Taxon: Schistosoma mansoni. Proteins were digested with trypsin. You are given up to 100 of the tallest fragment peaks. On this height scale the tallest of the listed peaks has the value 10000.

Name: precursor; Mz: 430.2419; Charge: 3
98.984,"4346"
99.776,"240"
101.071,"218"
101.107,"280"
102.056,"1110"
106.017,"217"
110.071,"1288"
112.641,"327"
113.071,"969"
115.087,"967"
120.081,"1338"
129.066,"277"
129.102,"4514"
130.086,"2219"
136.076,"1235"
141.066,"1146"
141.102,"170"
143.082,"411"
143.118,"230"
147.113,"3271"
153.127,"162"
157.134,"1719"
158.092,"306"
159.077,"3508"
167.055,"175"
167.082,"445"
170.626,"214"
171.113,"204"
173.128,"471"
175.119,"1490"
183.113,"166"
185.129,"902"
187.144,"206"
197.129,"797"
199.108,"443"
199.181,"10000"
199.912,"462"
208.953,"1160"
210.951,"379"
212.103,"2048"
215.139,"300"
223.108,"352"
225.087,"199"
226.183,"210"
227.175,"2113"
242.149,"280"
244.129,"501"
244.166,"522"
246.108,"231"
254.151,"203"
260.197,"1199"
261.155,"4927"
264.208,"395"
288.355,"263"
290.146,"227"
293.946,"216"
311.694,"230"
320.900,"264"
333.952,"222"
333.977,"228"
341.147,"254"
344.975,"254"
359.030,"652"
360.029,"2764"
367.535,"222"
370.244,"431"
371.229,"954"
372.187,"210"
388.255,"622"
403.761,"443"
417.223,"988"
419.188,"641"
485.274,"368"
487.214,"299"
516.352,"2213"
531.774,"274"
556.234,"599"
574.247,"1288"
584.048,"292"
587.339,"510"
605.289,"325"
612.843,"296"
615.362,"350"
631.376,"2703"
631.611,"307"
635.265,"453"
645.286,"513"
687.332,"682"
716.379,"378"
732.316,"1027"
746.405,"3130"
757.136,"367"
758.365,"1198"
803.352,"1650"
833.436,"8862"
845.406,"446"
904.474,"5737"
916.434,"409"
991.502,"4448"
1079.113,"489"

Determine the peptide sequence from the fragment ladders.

For precursor m/z 430.2419 and charge 3+: neutral mass 1287.704 Da.

y fragments, read from the C-terminus, starting with one water and one proton (19.018):
y1 147.113: +128.095 = K
y2 260.197: +113.084 = L/I
y3 388.255: +128.058 = Q
y4 516.352: +128.097 = K
y5 631.376: +115.024 = D
y6 746.405: +115.029 = D
y7 833.436: +87.031 = S
y8 904.474: +71.038 = A
y9 991.502: +87.028 = S
The whole peptide (MH+) lies 297.21 above the last y ion, matching an unresolved gap

Putting the steps together: [297.21]SASDDKQLK. This is not a full sequence. Any L could be I.

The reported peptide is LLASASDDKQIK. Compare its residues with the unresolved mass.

297.21 = LLA (calculated 297.205)
Whole peptide: calculated 1287.703 Da, measured 1287.704.

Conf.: 99%
Peaks accounted for: 101.071 [immonium Q] | 101.107 [immonium K] | 129.102 [y1-H2O] | 130.086 [y1-NH3] | 141.066 [int(AS-H2O)] | 147.113 [y1] | 157.134 [int(LA-CO)] | 159.077 [int(AS)] | 185.129 [int(LA)] | 199.181 [a2] | 227.175 [b2] | 242.149 [int(QI)] | 244.129 [int(DK)] | 246.108 [int(SAS)] | 260.197 [y2] | 370.244 [y3-H2O] | 371.229 [y3-NH3] | 372.187 [int(DKQ)] | 388.255 [y3] | 417.223 [y7++] | 485.274 [int(DKQI)] | 487.214 [int(DDKQ)] | 516.352 [y4] | 531.774 [y10++] | 631.376 [y5] | 746.405 [y6] | 833.436 [y7] | 904.474 [y8] | 991.502 [y9]